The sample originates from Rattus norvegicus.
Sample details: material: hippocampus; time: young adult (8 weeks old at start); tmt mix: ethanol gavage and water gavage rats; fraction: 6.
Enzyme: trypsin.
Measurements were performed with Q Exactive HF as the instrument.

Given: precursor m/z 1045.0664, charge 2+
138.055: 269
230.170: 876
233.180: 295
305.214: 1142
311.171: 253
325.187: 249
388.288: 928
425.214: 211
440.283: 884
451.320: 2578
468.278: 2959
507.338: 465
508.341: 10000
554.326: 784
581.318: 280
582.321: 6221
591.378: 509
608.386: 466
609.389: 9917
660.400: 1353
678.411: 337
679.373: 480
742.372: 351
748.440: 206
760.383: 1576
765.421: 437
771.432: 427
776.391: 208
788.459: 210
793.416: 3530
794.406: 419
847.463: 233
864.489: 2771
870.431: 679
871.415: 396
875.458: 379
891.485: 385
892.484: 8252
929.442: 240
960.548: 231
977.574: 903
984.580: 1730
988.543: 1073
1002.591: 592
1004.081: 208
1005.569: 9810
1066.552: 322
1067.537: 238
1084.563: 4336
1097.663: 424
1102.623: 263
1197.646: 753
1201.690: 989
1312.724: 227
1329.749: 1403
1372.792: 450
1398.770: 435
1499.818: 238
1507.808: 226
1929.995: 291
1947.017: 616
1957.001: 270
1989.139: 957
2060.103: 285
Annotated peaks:
451.320	y1
508.341	y2
609.389	y3
760.383	y4
1084.563	y7
1197.646	y8
1507.808	y11
468.278	b1
582.321	b2
679.373	b3
793.416	b4
892.484	b5
1005.569	b6
1102.623	b7
1201.690	b8
1329.749	b9
591.378	y3-H2O
742.372	y4-H2O
870.431	y5-H2O
871.415	y5-NH3
1066.552	y7-H2O
1067.537	y7-NH3
776.391	b4-NH3
875.458	b5-NH3
988.543	b6-NH3
1312.724	b9-NH3
440.283	a1
554.326	a2
765.421	a4
864.489	a5
977.574	a6
311.171	internal PNV
325.187	internal PVQ
425.214	internal NPNV
305.214	tag ion
Call: [+304.2071]-YNPNVLPVQC[+47.9847]TGK[+304.2071], probable, 90%
Chemical formula: C79[13C]14H151N19[15N]4O28S; Calculated mass: 2088.1171 Da; Matched intensity: 84%; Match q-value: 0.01; Organism: Rattus norvegicus